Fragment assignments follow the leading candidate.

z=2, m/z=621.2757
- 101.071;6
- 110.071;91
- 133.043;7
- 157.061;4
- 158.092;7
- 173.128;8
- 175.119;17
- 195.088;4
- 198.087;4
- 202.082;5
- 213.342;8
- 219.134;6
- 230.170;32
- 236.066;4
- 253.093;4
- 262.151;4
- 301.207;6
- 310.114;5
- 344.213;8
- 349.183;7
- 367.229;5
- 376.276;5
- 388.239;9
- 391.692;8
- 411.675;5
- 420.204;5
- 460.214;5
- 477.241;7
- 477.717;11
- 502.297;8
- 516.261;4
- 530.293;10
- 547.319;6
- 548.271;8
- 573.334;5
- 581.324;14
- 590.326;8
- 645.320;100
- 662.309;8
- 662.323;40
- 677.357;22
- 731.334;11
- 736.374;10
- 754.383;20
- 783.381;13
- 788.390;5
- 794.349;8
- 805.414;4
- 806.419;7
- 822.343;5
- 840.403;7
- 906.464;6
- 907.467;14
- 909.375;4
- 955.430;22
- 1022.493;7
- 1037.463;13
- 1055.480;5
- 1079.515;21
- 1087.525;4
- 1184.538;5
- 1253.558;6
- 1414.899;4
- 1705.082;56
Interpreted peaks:
imm(C(cam)): 133.043
y2: 219.134
intact tag: 230.170
b1: 301.207
b2: 388.239
y4: 420.204
b3: 548.271
b4: 662.309
a5: 794.349
b5: 822.343
b6: 909.375
Putative peptide: [TMT6plex]-ASC[Carbamidomethyl]NC[Carbamidomethyl]SNSI
Match confidence: 0.85
Close rivals: anything else, 0.15
Modified residues: a TMT 6/10/11-plex tag on the N-terminus, carbamidomethylation on C3 and carbamidomethylation on C5 | Monoisotopic mass: 1240.5379 Da | Precursor mass error: -0.9 ppm | Matched intensity: 12% | Protein: Cysteine-rich secretory protein 3 (CRISP3, P54108) | Organism: Homo sapiens | Observed mass: 1240.537 Da | Cleavage: one end was not made by the enzyme

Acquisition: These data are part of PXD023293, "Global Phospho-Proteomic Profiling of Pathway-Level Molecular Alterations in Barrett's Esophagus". Origin (species): Homo sapiens. Sample conditions: material: esophageal biopsy; multiplexed: Barrett's esophagus, paired adjacent normal and non-Barrett's control biopsies. Digestion protease: trypsin. Mass spectrometer: Q Exactive HF-X. These are deconvoluted peaks, so an ion of higher charge, the precursor included, can appear at its 1+ m/z.